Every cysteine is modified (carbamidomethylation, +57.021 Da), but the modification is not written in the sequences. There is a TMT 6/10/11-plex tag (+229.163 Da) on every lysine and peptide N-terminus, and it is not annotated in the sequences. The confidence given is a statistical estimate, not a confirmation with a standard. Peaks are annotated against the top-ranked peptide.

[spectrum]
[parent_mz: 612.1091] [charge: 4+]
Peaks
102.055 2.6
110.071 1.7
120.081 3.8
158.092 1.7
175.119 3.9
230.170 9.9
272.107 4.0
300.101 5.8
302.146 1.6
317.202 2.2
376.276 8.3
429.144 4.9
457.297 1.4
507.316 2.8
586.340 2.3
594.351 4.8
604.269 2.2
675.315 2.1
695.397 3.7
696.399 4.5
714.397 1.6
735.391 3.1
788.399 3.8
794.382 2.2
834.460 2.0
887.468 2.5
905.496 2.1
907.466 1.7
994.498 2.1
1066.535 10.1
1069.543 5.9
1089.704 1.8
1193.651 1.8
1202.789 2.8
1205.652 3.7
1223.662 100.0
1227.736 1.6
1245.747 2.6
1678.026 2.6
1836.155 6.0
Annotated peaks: 376.276 (y1 +K) | 1089.704 (y5) | 1202.789 (y6 +L) | 457.297 (b2 +LN) | 586.340 (b3 +E) | 714.397 (b4 +Q) | 102.055 (imm. E) | 230.170 (tag ion)
Best hit: LNEQASEEILKVEQK
ID confidence: 90%
Mods: only the fixed ones | Monoisotopic mass: 2444.4095 Da | Explained intensity: 13% | Bond coverage: 6 of 14 | Protein's organism: Homo sapiens | Precursor neutral mass: 2444.407 Da

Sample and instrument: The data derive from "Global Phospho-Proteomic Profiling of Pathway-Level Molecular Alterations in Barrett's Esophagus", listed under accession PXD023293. Organism(s): Homo sapiens. Recorded for this sample: material: esophageal biopsy; multiplexed: Barrett's esophagus, paired adjacent normal and non-Barrett's control biopsies. The digesting enzyme was trypsin. Acquired on Q Exactive HF-X. The software merged each recognised isotope cluster into one peak at charge 1.